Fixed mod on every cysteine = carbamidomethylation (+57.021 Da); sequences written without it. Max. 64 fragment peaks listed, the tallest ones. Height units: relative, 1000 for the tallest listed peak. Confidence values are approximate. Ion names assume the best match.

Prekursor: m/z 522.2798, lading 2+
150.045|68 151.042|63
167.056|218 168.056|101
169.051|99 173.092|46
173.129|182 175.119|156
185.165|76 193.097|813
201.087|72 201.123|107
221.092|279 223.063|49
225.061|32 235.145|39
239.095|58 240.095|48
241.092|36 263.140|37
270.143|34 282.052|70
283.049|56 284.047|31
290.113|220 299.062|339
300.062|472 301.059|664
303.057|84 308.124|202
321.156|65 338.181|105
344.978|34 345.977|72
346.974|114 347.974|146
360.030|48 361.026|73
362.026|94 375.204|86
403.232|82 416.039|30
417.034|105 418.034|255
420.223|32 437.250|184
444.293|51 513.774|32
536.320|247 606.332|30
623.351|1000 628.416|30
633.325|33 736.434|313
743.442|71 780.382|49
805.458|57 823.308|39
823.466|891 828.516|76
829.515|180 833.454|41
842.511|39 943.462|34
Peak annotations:
* 175.119 = y1 +R
* 338.181 = y2 +Y
* 437.250 = y3 +V
* 536.320 = y4 +V
* 623.351 = y5 +S
* 736.434 = y6 +L
* 823.466 = y7 +S
* 221.092 = b2 +GY
* 308.124 = b3 +S
* 321.156 = y2-NH3
* 420.223 = y3-NH3
* 805.458 = y7-H2O
* 403.232 = y7-H2O++
* 290.113 = b3-H2O
* 193.097 = a2
* 173.129 = SL-CO internal
* 201.123 = SL internal
* 235.145 = VY-CO internal
* 263.140 = VY internal
Sequences that fit:
#1 GYSLSVVYR, high
Chemical formula: C48H74N12O14
Intensity explained: 53%
Bond coverage: 7 of 8
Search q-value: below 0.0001
Protein match: Dehydrogenase (udh, O67126)
Protein positions: 32-40
Taxon: Aquifex aeolicus
Observed mass: 1042.545 Da
Stretches of unproven order: G1-Y2

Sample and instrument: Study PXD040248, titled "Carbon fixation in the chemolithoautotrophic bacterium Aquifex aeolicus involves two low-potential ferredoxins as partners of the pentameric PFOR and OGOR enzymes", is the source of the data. The sample derives from Aquifex aeolicus. The sample: strain: VF5; material: cells; medium: SME mineral medium with H2/CO2 and thiosulfate; time: late exponential phase; extract: soluble fraction. The digest was prepared with trypsin. Instrument used: Q Exactive. Fragmentation used: HCD.